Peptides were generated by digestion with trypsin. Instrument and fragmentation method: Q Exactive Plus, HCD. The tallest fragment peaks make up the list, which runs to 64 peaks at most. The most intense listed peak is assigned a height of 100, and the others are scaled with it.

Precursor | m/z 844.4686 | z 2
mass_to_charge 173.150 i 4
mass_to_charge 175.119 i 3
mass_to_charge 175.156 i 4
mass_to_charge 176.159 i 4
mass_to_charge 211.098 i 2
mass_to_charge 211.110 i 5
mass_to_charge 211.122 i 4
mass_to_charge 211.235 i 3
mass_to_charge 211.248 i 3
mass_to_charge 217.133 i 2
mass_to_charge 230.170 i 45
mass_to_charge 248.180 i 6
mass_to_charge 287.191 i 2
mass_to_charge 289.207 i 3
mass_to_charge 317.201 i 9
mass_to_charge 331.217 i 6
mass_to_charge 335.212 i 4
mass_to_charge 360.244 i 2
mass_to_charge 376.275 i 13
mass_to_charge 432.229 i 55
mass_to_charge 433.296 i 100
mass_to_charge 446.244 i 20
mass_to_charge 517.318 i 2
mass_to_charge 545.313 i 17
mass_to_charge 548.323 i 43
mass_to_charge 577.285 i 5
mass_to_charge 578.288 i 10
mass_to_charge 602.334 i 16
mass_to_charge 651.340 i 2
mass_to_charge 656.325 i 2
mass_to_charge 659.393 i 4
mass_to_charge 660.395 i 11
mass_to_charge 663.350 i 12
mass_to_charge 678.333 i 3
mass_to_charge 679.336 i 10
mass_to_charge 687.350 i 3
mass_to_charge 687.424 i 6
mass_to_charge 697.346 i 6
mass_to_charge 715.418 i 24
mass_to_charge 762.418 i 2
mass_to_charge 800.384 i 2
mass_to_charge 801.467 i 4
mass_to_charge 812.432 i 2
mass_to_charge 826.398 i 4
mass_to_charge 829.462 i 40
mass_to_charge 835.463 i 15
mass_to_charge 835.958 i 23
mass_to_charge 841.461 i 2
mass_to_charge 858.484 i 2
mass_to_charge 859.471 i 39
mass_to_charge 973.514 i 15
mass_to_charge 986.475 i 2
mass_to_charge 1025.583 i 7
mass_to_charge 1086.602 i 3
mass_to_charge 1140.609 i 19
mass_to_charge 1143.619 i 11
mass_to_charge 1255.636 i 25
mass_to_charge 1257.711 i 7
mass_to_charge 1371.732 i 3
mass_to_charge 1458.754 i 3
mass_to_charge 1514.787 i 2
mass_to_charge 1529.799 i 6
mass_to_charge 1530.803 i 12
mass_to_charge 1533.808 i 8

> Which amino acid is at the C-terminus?
Lysine, symbol K.

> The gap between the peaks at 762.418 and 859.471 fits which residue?
The residue matching the gap of 97.053 is proline (P), residue mass 97.053.

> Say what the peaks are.
y_1 +K[TMT6plex] at 376.275, y_2 +G at 433.296, y_3 +D at 548.323, y_4 +N[Deamidated] at 663.350, y_5 +V at 762.418, y_6 +P at 859.471, y_7 +N at 973.514, y_8 +L at 1086.602, y_9 +G at 1143.619, y_11 +DL at 1371.732, b_1 +[TMT6plex]-S at 317.201, b_2 +D at 432.229, b_3 +L at 545.313, b_4 +G at 602.334, b_5 +L at 715.418, b_6 +N at 829.462, b_8 +PV at 1025.583, b_9 +N[Deamidated] at 1140.609, b_10 +D at 1255.636, y_6-H2O at 841.461, b_6-NH3 at 812.432, a_1 at 289.207, a_3 at 517.318, a_5 at 687.424, a_6 at 801.467, precursor-H2O(2+) at 835.463, precursor-NH3(2+) at 835.958, cleaved tag at 230.170

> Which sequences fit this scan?
[TMT6plex]-SDLGLNPVN[Deamidated]DGK[TMT6plex]
Confidence: 0.99

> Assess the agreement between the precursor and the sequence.
The calculated m/z comes out at 844.4670, for an error of +1.9 ppm.

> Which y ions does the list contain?
y1, y2, y3, y4, y5, y6, y7, y8, y9 and y11.